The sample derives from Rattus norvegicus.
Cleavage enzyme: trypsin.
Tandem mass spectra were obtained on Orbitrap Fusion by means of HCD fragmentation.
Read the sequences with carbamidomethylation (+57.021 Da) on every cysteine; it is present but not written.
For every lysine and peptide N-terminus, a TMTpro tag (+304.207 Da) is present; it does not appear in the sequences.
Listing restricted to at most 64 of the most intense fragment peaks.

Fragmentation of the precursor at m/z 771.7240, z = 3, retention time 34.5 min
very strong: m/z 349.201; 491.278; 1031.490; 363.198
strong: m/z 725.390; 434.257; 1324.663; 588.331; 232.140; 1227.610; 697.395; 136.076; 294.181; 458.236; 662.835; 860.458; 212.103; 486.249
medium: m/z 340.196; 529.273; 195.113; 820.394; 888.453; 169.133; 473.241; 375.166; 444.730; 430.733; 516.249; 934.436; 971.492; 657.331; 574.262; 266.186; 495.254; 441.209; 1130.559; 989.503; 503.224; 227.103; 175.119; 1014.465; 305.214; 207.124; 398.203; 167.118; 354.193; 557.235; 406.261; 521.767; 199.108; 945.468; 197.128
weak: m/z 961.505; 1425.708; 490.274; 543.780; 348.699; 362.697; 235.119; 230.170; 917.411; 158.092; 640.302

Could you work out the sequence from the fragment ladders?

Taking the precursor at m/z 771.7240 with its charge of 3+, we get a neutral mass of 2312.150 Da.

y ladder as read from the C-terminus, with water plus a proton (19.018) as the base:
y1 175.119: +156.101 = R
y2 232.140: +57.021 = G
y4 458.236: +226.096 = a gap that fits E + P (order open)
y5 529.273: +71.037 = A
y6 657.331: +128.058 = Q
y7 820.394: +163.063 = Y
y8 934.436: +114.042 = N
y9 1031.490: +97.054 = P
y10 1130.559: +99.069 = V
y11 1227.610: +97.051 = P
y12 1324.663: +97.053 = P
y13 1425.708: +101.045 = T
From the final y ion to the whole peptide (MH+): 887.45 = a gap that this step does not resolve

In the b series, reading runs from the N-terminus and begins at a proton (1.007):
b1 434.257: +433.250 = E with the terminal +304.21
b2 491.278: +57.021 = G
b3 588.331: +97.053 = P
b4 725.390: +137.059 = H
b5 888.453: +163.063 = Y
b6 989.503: +101.050 = T

From these steps alone: EGPHYTPPVPNYQA[226.096 Da]GR.

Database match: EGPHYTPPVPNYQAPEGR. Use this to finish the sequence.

PE accounts for the 226.096 gap (calc. 226.095).
Calculated mass 2312.151 Da; observed 2312.150 Da.

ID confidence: 0.99
Peak identities:
175.119,y1
232.140,y2
458.236,y4
529.273,y5
657.331,y6
820.394,y7
934.436,y8
1031.490,y9
516.249,y9(2+)
1130.559,y10
1227.610,y11
1324.663,y12
662.835,y12(2+)
1425.708,y13
434.257,b1
491.278,b2
588.331,b3
725.390,b4
363.198,b4(2+)
888.453,b5
444.730,b5(2+)
989.503,b6
495.254,b6(2+)
543.780,b7(2+)
158.092,y1-17
441.209,y4-17
640.302,y6-17
917.411,y8-17
1014.465,y9-17
354.193,b4-18(2+)
971.492,b6-18
486.249,b6-18(2+)
406.261,a1
697.395,a4
860.458,a5
961.505,a6
167.118,int. PP-28
169.133,int. PV-28
195.113,int. PP
197.128,int. PV
199.108,int. TP
207.124,int. PH-28
212.103,int. PN
227.103,int. PE
235.119,int. PH
294.181,int. PPV
375.166,int. PNY
503.224,int. PNYQ
574.262,int. PNYQA
136.076,Y immonium
305.214,intact tag